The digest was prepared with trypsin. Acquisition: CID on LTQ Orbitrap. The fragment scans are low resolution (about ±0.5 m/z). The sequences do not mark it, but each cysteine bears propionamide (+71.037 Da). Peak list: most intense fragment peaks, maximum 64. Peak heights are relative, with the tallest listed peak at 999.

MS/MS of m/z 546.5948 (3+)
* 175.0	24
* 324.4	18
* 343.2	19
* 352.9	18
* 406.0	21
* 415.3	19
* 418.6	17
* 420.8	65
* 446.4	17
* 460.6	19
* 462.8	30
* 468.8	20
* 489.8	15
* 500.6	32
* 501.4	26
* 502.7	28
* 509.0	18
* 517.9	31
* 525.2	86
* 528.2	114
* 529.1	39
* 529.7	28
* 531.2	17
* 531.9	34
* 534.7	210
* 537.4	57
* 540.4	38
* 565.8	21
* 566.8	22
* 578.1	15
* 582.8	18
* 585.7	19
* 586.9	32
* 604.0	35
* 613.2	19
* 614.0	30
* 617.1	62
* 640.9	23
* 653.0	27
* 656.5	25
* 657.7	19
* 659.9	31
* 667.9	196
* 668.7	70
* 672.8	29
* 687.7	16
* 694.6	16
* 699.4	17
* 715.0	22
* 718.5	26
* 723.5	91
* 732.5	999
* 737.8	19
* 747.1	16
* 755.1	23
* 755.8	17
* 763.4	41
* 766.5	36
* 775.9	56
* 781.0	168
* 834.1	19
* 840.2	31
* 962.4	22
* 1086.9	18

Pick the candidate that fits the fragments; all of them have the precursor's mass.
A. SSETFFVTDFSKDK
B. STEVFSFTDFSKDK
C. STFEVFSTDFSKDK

Answer A: SSETFFVTDFSKDK. Matched b and y ions per candidate: 9 for A, 4 for B and 5 for C.

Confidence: 99%
Fragment matches: 175.0 b2, 420.8 y7^2+, 534.7 y9-H2O^2+, 667.9 y11^2+, 723.5 y12-H2O^2+, 732.5 y12^2+, 775.9 y13^2+